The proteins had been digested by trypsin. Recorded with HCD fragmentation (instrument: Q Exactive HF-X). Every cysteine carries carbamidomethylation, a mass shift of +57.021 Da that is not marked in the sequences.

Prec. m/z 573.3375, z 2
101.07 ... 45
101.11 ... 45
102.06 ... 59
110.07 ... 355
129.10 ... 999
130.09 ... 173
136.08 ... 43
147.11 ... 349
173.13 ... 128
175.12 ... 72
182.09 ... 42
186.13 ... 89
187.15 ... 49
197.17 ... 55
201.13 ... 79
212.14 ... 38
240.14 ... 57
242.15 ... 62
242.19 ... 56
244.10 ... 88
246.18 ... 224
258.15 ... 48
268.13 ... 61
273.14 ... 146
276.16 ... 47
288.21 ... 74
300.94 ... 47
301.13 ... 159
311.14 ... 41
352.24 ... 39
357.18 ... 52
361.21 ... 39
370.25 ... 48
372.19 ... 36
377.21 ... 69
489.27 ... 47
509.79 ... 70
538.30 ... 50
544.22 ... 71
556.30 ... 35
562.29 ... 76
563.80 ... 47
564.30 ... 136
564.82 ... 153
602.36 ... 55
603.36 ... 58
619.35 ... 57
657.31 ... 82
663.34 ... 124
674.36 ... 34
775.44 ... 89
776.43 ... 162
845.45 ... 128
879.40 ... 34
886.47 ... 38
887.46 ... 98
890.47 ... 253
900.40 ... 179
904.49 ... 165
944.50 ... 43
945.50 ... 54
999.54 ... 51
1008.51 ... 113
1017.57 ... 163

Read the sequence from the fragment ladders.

The precursor is at m/z 573.3375, its charge is 2+, and its neutral mass is 1144.660 Da.

y series, read from the C-terminus, starting from water plus a proton (19.018):
y1 147.11: +128.09 = K
y2 276.16: +129.05 = E
y3 377.21: +101.05 = T
y5 562.29: +185.08 = a gap, perhaps A + N, or G + Q
y6 663.34: +101.05 = T
y7 776.43: +113.09 = L/I
y8 904.49: +128.06 = Q
y9 1017.57: +113.08 = L/I
The whole peptide (MH+) lies 128.10 above the last y ion, matching K

From the N-terminus, the b series, with one proton (1.007) as its origin:
b2 242.19: +241.18 = a gap, perhaps K + L/I
b3 370.25: +128.06 = Q

Result: KLQLT[gap 185.08]TEK, incomplete where a mass is shown. I and L are not distinguished.

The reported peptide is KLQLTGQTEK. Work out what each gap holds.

GQ weighs 185.080, for the gap of 185.08.
The peptide's calculated mass is 1144.645 Da.

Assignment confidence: confident, 99%
Ion assignments:
101.07: immonium Q
101.11: a(1)
102.06: immonium E
129.10: y(1)-H2O
130.09: y(1)-NH3
147.11: y(1)
242.19: b(2)
258.15: y(2)-H2O
273.14: y(5)-NH3^2
276.16: y(2)
352.24: b(3)-H2O
370.25: b(3)
377.21: y(3)
562.29: y(5)
564.82: parent-NH3^2
663.34: y(6)
776.43: y(7)
886.47: y(8)-H2O
887.46: y(8)-NH3
904.49: y(8)
1017.57: y(9)
Probably co-isolated: HYNEIQDVK (2+), giving y(2) 246.18, b(2) 301.13, y(3) 361.21, y(4) 489.27, b(4) 544.22, y(5) 602.36, b(5) 657.31, y(7) 845.45, b(7) 900.40, y(8) 1008.51